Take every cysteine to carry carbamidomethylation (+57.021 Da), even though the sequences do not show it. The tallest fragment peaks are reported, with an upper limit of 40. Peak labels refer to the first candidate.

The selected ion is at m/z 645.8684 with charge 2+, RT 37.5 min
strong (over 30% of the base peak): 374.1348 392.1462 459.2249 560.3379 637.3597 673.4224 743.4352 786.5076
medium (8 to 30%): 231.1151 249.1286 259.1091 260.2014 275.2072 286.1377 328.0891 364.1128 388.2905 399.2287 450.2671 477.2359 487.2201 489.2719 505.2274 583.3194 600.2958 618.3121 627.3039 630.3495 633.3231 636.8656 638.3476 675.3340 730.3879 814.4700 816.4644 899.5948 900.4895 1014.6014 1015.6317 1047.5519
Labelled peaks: y2 = 275.21; y3 = 388.29; y5 = 560.34; y6 = 673.42; y7 = 786.51; y8 = 899.59; b3 = 392.15; b4 = 505.23; b5 = 618.31; b2-H2O = 259.11; b3-H2O = 374.13; b4-H2O = 487.22; b5-H2O = 600.30; a4 = 477.24; parent-H2O(2+) = 636.87; parent-NH3(2+) = 637.36; internal IGD = 286.14; internal FDIL = 489.27
Potential peptides:
  EFDILIGDIKK	0.99
Modified residues: none
Calculated mass: 1289.7231 Da
Precursor error: -0.7 ppm
Intensity explained: 65%
Measured neutral mass: 1289.722 Da
Stretches of unproven order: E1-D3, G7-D8

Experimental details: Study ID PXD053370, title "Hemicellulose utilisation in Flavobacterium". The sample material stems from Flavobacterium sp. F52. Conditions of this sample: strain: DSM2064 (UW101); material: whole cells; medium: minimal A medium with xyloglucan. For digestion, trypsin was used. MS/MS acquired on Orbitrap Fusion.